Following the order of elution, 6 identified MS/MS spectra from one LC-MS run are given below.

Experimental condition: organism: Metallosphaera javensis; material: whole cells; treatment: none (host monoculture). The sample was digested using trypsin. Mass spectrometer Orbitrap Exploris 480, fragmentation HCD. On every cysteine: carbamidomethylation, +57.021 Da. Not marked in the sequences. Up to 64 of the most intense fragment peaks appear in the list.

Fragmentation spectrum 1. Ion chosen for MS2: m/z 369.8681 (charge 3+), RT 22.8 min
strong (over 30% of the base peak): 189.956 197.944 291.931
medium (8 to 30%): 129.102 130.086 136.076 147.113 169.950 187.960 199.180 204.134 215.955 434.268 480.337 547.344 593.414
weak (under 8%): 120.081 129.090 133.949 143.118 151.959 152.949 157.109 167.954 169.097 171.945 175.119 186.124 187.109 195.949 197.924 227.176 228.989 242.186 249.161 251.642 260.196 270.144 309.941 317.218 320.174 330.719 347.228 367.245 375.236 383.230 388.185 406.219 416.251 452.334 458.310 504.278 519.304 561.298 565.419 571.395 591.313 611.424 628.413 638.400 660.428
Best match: RYNIGETVR
Reliability: fairly confident
Theoretical neutral mass: 1106.5833 Da | Explained intensity: 5%
Peak annotations:
  136.076 Imm-Y
  157.109 y1-H2O
  175.119 y1
  320.174 b2
  375.236 y3
  406.219 a3
  504.278 y4
  561.298 y5

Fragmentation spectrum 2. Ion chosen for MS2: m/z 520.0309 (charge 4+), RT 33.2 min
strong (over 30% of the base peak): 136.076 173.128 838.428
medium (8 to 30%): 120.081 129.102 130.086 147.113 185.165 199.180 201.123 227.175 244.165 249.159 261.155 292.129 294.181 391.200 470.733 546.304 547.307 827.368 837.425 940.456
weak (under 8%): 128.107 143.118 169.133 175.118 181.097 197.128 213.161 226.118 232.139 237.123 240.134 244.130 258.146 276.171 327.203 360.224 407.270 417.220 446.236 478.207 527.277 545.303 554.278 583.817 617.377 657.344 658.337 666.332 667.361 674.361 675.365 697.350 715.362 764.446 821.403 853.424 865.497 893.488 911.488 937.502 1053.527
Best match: KELEQSPIVLSGELHNQR
Reliability: fairly confident
Theoretical neutral mass: 2076.0964 Da | Explained intensity: 10%
Peak annotations:
  175.118 y1
  240.134 b2-H2O
  258.146 b2
  417.220 y3
  470.733 y8++
  527.277 y9++
  554.278 y4
  667.361 y5
  697.350 b6-H2O
  715.362 b6
  853.424 y7
  940.456 y8
Probable co-eluting peptide: TVYQWVNK [z=2] - y1 147.113, b2 201.123, y2 261.155, y3 360.224, y4 546.304, y5 674.361, y6 837.425

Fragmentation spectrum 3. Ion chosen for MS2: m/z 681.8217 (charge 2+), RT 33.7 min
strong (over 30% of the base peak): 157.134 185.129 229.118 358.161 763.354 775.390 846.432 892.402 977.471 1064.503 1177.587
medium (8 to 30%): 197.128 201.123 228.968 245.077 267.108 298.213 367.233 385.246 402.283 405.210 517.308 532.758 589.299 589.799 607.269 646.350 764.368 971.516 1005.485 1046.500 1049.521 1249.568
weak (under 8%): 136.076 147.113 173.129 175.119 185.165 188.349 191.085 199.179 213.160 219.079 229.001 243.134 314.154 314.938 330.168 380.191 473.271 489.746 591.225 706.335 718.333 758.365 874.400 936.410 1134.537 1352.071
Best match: IDEIEGVSDTER
Reliability: confident
Theoretical neutral mass: 1361.6311 Da | Explained intensity: 26%
Peak annotations:
  175.119 y1
  201.123 a2
  229.118 b2
  330.168 a3
  358.161 b3
  405.210 y3
  607.269 y5
  706.335 y6
  763.354 y7
  874.400 y8-H2O
  892.402 y8
  1005.485 y9
  1134.537 y10
  1249.568 y11
Probable co-eluting peptide: ALLSMAEEDRVK [z=2] - y1 147.113, b2 185.129, b3 298.213, b4 385.246, y3 402.283, y4 517.308, y5 646.350, y6 775.390, y7 846.432, y8 977.471, y9 1064.503, y10 1177.587

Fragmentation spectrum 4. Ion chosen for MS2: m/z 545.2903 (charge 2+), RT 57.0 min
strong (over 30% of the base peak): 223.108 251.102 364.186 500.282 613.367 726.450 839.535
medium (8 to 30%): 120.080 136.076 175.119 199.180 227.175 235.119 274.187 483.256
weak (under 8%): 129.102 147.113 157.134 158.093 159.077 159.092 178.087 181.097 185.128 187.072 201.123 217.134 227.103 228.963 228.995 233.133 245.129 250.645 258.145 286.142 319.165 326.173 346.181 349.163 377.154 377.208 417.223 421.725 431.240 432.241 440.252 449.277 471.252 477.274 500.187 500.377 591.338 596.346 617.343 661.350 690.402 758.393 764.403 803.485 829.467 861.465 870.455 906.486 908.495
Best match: DLPFSIAGGGR
Reliability: fairly confident
Theoretical neutral mass: 1088.5615 Da | Explained intensity: 9%
Peak annotations:
  120.080 Imm-F
  158.093 y1-NH3
  175.119 y1
  201.123 a2
  326.173 b3
  346.181 y4
  417.223 y5
  431.240 y9++
  617.343 y7
  764.403 y8
  861.465 y9

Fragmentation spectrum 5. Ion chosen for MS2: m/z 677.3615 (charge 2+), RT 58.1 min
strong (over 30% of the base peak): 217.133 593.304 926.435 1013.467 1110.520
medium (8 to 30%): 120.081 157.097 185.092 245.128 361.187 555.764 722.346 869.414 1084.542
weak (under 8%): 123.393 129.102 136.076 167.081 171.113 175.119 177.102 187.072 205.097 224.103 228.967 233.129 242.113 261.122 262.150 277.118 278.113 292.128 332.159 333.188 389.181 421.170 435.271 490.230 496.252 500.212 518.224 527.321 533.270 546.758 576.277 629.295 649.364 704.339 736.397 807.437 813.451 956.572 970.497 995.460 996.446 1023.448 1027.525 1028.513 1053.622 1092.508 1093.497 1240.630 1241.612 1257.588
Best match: IGVGGYASVDFIR
Reliability: fairly confident
Theoretical neutral mass: 1352.7089 Da | Explained intensity: 12%
Peak annotations:
  120.081 Imm-F
  136.076 Imm-Y
  171.113 b2
  175.119 y1
  435.271 y3
  533.270 y4-NH3
  649.364 y5
  736.397 y6
  807.437 y7
  970.497 y8
  1027.525 y9
  1084.542 y10
  1240.630 y12

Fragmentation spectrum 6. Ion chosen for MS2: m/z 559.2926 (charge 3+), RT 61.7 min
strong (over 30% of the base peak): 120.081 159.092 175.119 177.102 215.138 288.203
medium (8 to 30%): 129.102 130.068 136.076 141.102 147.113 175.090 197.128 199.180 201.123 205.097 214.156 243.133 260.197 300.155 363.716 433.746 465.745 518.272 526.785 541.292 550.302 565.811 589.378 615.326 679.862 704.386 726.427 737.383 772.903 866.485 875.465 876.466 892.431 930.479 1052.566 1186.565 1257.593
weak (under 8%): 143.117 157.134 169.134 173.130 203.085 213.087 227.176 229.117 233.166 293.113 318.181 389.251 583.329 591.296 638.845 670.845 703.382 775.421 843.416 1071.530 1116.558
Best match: GFIEIWGM(ox)HSLLTR
Reliability: confident
Theoretical neutral mass: 1674.8552 Da | Explained intensity: 38%
Peak annotations:
  120.081 Imm-F
  159.092 Imm-W
  175.119 y1
  177.102 a2
  205.097 b2
  318.181 b3
  363.716 y6++
  389.251 y3
  433.746 y8-CH4SO++
  465.745 y8++
  583.329 y10-CH4SO++
  615.326 y10++
  670.845 y11-H2O++
  726.427 y6
  866.485 y8-CH4SO
  930.479 y8
  1052.566 y9-CH4SO
  1116.558 y9